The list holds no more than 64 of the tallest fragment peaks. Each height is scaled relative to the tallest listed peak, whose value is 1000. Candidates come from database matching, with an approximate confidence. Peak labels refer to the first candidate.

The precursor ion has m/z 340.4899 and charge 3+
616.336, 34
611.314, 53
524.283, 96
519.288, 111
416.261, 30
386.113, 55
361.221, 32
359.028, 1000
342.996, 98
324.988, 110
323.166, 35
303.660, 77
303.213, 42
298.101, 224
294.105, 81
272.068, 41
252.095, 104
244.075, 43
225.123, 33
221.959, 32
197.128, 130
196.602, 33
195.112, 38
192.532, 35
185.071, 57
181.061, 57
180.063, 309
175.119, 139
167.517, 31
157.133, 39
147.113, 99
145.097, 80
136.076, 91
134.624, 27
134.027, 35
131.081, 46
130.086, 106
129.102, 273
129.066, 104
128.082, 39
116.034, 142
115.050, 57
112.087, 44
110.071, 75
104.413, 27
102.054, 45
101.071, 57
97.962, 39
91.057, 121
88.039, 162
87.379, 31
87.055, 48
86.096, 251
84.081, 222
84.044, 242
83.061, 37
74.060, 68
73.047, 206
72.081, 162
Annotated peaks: 74.060 y1++ | 84.044 imm(E-H2O) | 84.081 imm(K-NH3) | 88.039 imm(D) | 101.071 a1 | 102.054 imm(E) | 112.087 imm(R-NH3) | 129.102 y1-H2O | 130.086 y1-NH3 | 147.113 y1 | 272.068 b2-NH3 | 303.213 y2 | 386.113 b3-H2O | 519.288 y4 | 616.336 y5
Leading candidate: QC[+57.0215]DPSERK, 90%
Mods: carbamidomethylation on C2 | Elemental formula: C39H66N14O16S | Calculated monoisotopic mass: 1018.4502 Da | Mass error: -2.3 ppm | Matched intensity: 26% | Source protein: Mitochondrial amidoxime-reducing component 1 (MTARC1, Q5VT66) | Observed mass: 1018.448 Da

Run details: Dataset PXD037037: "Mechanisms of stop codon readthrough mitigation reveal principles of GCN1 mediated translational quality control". Species listed for the study: Caenorhabditis elegans and Homo sapiens. Proteolysis was carried out with trypsin. MS2 spectra: HCD, acquired on Q Exactive HF.